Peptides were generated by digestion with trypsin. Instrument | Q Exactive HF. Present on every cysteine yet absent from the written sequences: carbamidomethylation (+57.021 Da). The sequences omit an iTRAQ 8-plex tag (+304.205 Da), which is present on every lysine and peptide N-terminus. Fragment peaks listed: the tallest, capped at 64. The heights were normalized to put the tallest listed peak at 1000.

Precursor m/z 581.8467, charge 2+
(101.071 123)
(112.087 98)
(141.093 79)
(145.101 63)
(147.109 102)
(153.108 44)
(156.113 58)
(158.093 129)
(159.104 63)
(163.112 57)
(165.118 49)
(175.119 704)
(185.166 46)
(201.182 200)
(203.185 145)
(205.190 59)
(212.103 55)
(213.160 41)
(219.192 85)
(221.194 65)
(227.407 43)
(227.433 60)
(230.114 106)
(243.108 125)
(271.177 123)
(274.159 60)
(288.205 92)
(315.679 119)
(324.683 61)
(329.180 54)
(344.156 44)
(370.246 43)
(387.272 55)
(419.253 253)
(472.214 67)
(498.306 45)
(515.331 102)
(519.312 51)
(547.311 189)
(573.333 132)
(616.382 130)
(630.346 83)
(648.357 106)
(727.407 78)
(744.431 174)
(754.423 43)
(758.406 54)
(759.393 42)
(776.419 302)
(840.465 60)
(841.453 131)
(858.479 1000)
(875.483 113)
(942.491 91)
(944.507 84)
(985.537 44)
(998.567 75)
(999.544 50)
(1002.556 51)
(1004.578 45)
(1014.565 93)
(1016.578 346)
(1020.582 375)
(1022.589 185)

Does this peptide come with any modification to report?
No reportable modification.

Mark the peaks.
immonium Q 101.071
immonium R-NH3 112.087
y1-NH3 158.093
y1 175.119
y2-NH3 271.177
y2 288.205
int(TQV) 329.180
y3-NH3 370.246
y3 387.272
b1 419.253
y4-NH3 498.306
y4 515.331
a2 519.312
b2 547.311
parent-NH3++ 573.333
y5 616.382
b3-H2O 630.346
b3 648.357
y6-NH3 727.407
y6 744.431
b4-H2O 758.406
b4-NH3 759.393
b4 776.419
b5 875.483

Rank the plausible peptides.
NQTQVLR
Certainty: almost certain, 99%

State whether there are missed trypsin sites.
None present.

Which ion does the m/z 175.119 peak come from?
The peak at m/z 175.119 belongs to y1, i.e. the last residue (R), charge 1+.